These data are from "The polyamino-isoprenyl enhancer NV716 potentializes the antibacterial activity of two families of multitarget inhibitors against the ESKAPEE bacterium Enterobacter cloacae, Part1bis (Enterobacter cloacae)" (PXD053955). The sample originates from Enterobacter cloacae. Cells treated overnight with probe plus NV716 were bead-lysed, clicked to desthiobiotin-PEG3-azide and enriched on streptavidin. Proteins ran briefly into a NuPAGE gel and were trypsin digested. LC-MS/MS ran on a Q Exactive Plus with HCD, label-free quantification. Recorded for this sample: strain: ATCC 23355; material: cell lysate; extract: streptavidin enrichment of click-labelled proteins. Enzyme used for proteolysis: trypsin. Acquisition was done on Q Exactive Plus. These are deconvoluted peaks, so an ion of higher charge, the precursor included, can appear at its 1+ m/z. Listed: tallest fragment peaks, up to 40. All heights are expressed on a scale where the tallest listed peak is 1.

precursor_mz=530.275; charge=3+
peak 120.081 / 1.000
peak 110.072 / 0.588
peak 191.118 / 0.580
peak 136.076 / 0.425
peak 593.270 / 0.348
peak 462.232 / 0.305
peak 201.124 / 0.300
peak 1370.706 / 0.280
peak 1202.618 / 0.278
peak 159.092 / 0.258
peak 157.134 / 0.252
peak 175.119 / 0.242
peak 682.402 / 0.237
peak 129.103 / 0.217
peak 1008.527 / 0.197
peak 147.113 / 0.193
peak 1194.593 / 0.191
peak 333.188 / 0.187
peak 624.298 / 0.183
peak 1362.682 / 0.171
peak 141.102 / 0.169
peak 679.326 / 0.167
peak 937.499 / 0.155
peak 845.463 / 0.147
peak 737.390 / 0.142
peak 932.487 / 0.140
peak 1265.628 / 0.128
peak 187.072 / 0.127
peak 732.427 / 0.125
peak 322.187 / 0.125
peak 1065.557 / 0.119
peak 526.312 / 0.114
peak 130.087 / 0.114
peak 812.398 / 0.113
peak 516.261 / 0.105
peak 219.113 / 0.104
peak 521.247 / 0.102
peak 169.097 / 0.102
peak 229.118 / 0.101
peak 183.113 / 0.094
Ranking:
1. AFPAHQSLLNAYEK (very high)
Mods: none
Molecular formula: C73H109N19O21
Calculated monoisotopic mass: 1587.8045 Da
Intensity explained: 61%
Ion assignments: 147.11 -> y1; 624.30 -> y5; 737.39 -> y6; 937.50 -> y8; 1065.56 -> y9; 1202.62 -> y10; 1370.71 -> y12; 219.11 -> b2; 129.10 -> y1-18; 130.09 -> y1-17; 191.12 -> a2; 141.10 -> int PA-28; 169.10 -> int PA; 183.11 -> int SL-18; 201.12 -> int SL; 462.23 -> int LNAY; 521.25 -> int PAHQS; 110.07 -> imm. H; 120.08 -> imm. F; 136.08 -> imm. Y